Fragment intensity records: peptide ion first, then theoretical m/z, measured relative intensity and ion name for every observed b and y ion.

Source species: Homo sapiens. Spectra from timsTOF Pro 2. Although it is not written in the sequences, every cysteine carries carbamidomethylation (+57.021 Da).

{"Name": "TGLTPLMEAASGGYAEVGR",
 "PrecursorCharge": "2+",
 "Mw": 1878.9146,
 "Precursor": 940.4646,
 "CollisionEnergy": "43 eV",
 "mz": [470.261,914.465,714.385,531.289,694.352,272.160,966.464,895.427,1297.584,583.345,1186.577,808.395,1166.544,373.208,1037.501,751.373,1507.721,843.428,1549.720,232.140],
 "int": [100,65,63,56,54,50,49,45,45,43,41,40,40,39,32,25,24,23,12,4],
 "assignment": ["b5","b9","b7","y5","y6","b3","y10","y9","y13","b6","b13","y8","y12","b4","y11","y7","y15","b8","b16","y2"]}

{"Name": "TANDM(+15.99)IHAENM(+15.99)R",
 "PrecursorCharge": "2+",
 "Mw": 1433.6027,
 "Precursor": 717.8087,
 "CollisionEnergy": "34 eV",
 "mz": [799.340,565.240,636.277,999.420,773.336],
 "int": [100,94,89,77,74],
 "assignment": ["b7","y4","y5","b9","y6"]}

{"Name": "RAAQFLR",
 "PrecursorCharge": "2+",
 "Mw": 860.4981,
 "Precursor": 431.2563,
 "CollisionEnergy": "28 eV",
 "mz": [574.310,687.394,705.404,427.241,563.330,435.271,634.367],
 "int": [100,53,40,39,36,25,24],
 "assignment": ["b5","b6","y6","b4","y4","y3","y5"]}

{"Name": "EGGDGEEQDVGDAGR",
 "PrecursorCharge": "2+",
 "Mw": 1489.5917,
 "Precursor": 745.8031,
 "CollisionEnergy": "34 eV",
 "mz": [359.120,416.141,545.184,574.294,303.178,817.380,917.312,1075.465,475.226,1247.513,689.321,1016.380,946.422],
 "int": [100,84,69,67,63,56,56,52,52,44,34,34,26],
 "assignment": ["b4","b5","b6","y6","y3","y8","b9","y10","y5","y12","y7","b10","y9"]}

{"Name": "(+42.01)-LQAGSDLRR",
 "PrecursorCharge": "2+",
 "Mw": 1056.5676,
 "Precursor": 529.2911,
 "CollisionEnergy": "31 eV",
 "mz": [559.331,331.220,444.304,883.463,614.278,902.480,774.422,703.385],
 "int": [100,89,89,80,66,49,31,26],
 "assignment": ["y4","y2","y3","b8","b6","y8","y7","y6"]}